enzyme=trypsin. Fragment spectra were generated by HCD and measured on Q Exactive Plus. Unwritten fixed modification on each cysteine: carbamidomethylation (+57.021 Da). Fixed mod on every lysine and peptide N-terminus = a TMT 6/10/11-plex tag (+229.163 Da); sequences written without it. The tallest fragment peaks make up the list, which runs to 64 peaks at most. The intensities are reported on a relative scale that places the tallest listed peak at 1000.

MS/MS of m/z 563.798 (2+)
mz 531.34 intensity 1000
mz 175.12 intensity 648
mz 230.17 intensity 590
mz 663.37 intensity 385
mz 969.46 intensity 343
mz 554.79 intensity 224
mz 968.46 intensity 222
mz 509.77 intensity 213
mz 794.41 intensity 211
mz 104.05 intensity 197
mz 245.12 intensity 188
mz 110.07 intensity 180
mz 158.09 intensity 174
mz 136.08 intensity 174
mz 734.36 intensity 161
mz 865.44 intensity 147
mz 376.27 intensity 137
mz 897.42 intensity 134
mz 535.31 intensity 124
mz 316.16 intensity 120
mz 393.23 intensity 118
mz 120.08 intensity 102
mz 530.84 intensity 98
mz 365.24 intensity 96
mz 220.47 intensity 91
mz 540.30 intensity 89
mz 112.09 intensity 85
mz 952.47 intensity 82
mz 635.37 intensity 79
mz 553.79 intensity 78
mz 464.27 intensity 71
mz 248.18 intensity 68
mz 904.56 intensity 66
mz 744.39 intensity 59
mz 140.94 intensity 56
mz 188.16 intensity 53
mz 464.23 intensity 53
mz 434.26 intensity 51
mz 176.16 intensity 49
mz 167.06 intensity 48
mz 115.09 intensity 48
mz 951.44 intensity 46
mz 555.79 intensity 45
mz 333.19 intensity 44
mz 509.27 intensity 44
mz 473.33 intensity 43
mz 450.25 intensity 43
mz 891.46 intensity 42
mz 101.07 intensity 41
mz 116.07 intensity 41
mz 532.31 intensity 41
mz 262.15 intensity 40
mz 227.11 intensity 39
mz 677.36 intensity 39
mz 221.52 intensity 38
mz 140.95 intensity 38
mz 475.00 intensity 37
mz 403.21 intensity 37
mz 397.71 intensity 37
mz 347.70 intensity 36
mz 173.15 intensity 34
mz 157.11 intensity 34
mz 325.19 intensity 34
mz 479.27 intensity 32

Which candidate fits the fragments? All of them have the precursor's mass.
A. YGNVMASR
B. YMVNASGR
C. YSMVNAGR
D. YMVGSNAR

YGNVMASR (A).

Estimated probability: 0.99
Fragment annotation:
  104.05 immonium M
  112.09 immonium R-17
  136.08 immonium Y
  157.11 y1-18
  158.09 y1-17
  175.12 y1
  230.17 whole tag
  245.12 y2-17
  262.15 y2
  316.16 y3-17
  333.19 y3
  365.24 a1
  393.23 b1
  450.25 b2
  464.23 y4
  554.79 precursor-18(2+)
  635.37 a4
  663.37 b4
  734.36 y7
  794.41 b5
  865.44 b6
  952.47 b7